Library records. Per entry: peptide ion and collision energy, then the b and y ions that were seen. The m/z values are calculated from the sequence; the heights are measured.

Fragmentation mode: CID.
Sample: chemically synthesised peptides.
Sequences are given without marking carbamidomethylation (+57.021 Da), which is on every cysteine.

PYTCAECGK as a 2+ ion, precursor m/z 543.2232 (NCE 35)
204.134 | 2 "y2"
247.107 | 1 "y4^2+"
261.123 | 22 "b2"
362.171 | 10 "b3"
364.165 | 13 "y3"
413.165 | 4 "y7^2+"
493.208 | 10 "y4"
494.697 | 21 "y8^2+"
522.202 | 7 "b4"
564.245 | 11 "y5"
593.239 | 3 "b5"
722.281 | 6 "b6"
724.275 | 22 "y6"
825.323 | 100 "y7"
882.312 | 3 "b7"
939.333 | 2 "b8"
988.386 | 16 "y8"

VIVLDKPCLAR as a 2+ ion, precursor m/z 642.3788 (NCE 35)
213.160 | 19 "b2"
246.156 | 3 "y2"
308.665 | 1 "y5^2+"
312.228 | 23 "b3"
359.240 | 3 "y3"
372.713 | 9 "y6^2+"
383.247 | 3 "b7^2+"
425.312 | 8 "b4"
430.226 | 5 "y7^2+"
463.262 | 9 "b8^2+"
486.768 | 30 "y8^2+"
519.271 | 4 "y4"
536.303 | 84 "y9^2+"
540.339 | 16 "b5"
555.323 | 3 "b10^2+"
592.845 | 17 "y10^2+"
616.324 | 100 "y5"
668.434 | 3 "b6"
744.419 | 52 "y6"
765.487 | 2 "b7"
859.445 | 57 "y7"
925.518 | 1 "b8"
972.530 | 37 "y8"
1038.602 | 3 "b9"
1071.598 | 24 "y9"
1109.639 | 6 "b10"

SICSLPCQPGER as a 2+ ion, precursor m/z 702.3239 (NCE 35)
201.123 | 1 "b2"
304.162 | 1 "y2"
361.154 | 5 "b3"
361.183 | 5 "y3"
422.193 | 1 "y7^2+"
448.186 | 2 "b4"
458.236 | 16 "y4"
478.735 | 1 "y8^2+"
522.251 | 1 "y9^2+"
561.270 | 12 "b5"
586.294 | 2 "y5"
602.266 | 20 "y10^2+"
658.323 | 1 "b6"
746.325 | 2 "y6"
818.354 | 1 "b7"
843.378 | 100 "y7"
946.412 | 9 "b8"
956.462 | 4 "y8"
1043.465 | 7 "b9"
1043.494 | 7 "y9"
1100.486 | 1 "b10"
1203.525 | 2 "y10"
1229.529 | 2 "b11"

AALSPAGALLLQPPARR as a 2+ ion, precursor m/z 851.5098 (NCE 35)
256.166 | 3 "b3"
331.220 | 2 "y2"
343.198 | 10 "b4"
402.257 | 1 "y3"
440.250 | 26 "b5"
475.798 | 5 "y8^2+"
499.310 | 4 "y4"
511.287 | 4 "b6"
532.340 | 14 "y9^2+"
567.859 | 6 "y10^2+"
568.309 | 14 "b7"
596.363 | 88 "y5"
596.370 | 88 "y11^2+"
639.346 | 13 "b8"
680.415 | 100 "y13^2+"
723.931 | 52 "y14^2+"
724.421 | 47 "y6"
752.430 | 21 "b9"
764.454 | 20 "b16^2+"
780.473 | 28 "y15^2+"
815.991 | 16 "y16^2+"
837.505 | 15 "y7"
865.514 | 20 "b10"
950.589 | 15 "y8"
978.598 | 23 "b11"
1063.673 | 9 "y9"
1106.657 | 30 "b12"
1134.711 | 3 "y10"
1191.732 | 5 "y11"
1203.710 | 14 "b13"
1262.769 | 3 "y12"
1300.762 | 7 "b14"
1359.822 | 16 "y13"
1371.799 | 2 "b15"
1446.854 | 3 "y14"
1527.901 | 47 "b16"

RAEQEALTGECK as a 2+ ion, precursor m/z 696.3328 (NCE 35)
228.146 | 4 "b2"
307.143 | 55 "y2"
343.167 | 1 "b6^2+"
354.173 | 1 "y6^2+"
357.188 | 9 "b3"
436.186 | 2 "y3"
450.233 | 2 "b8^2+"
454.213 | 1 "y8^2+"
485.247 | 5 "b4"
493.208 | 29 "y4"
518.242 | 4 "y9^2+"
543.265 | 2 "b10^2+"
594.255 | 37 "y5"
614.289 | 27 "b5"
618.282 | 1 "y11^2+"
685.326 | 20 "b6"
707.339 | 10 "y6"
778.376 | 19 "y7"
798.410 | 58 "b7"
899.458 | 39 "b8"
907.419 | 2 "y8"
956.480 | 14 "b9"
1035.478 | 8 "y9"
1085.522 | 100 "b10"
1164.520 | 3 "y10"
1235.557 | 4 "y11"
1245.553 | 22 "b11"

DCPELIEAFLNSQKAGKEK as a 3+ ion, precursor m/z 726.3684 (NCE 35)
231.140 | 1 "y4^2+"
276.065 | 9 "b2"
276.155 | 9 "y2"
373.118 | 1 "b3"
404.250 | 1 "y3"
438.251 | 1 "y8^2+"
461.272 | 1 "y4"
495.272 | 1 "y9^2+"
502.160 | 1 "b4"
532.309 | 1 "y5"
551.814 | 1 "y10^2+"
615.244 | 2 "b5"
625.349 | 2 "y11^2+"
660.867 | 2 "y12^2+"
781.930 | 11 "y14^2+"
788.462 | 1 "y7"
823.398 | 1 "b14^2+"
838.473 | 7 "y15^2+"
857.371 | 1 "b7"
875.495 | 1 "y8"
887.427 | 1 "b16^2+"
902.994 | 4 "y16^2+"
928.408 | 1 "b8"
951.475 | 100 "b17^2+"
951.520 | 100 "y17^2+"
989.537 | 1 "y9"
1015.996 | 1 "b18^2+"
1031.536 | 1 "y18^2+"
1075.476 | 1 "b9"
1102.621 | 1 "y10"
1188.561 | 1 "b10"
1249.690 | 1 "y11"
1302.604 | 1 "b11"
1320.727 | 1 "y12"
1645.789 | 1 "b14"
1675.938 | 1 "y15"

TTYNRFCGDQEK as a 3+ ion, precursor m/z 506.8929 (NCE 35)
147.113 | 1 "y1"
203.103 | 7 "b2"
260.124 | 1 "y4^2+"
276.155 | 1 "y2"
288.635 | 1 "y5^2+"
318.659 | 1 "b5^2+"
366.166 | 1 "b3"
368.650 | 9 "y6^2+"
392.193 | 4 "b6^2+"
404.214 | 2 "y3"
442.184 | 3 "y7^2+"
472.208 | 5 "b7^2+"
480.209 | 6 "b4"
500.719 | 45 "b8^2+"
519.241 | 1 "y4"
520.235 | 2 "y8^2+"
558.232 | 1 "b9^2+"
576.262 | 3 "y5"
577.256 | 10 "y9^2+"
622.262 | 1 "b10^2+"
636.310 | 1 "b5"
658.788 | 100 "y10^2+"
686.783 | 2 "b11^2+"
709.312 | 9 "y11^2+"
736.293 | 5 "y6"
783.378 | 1 "b6"
883.361 | 3 "y7"
943.409 | 1 "b7"
1039.463 | 1 "y8"
1115.458 | 1 "b9"
1153.505 | 1 "y9"
1243.516 | 1 "b10"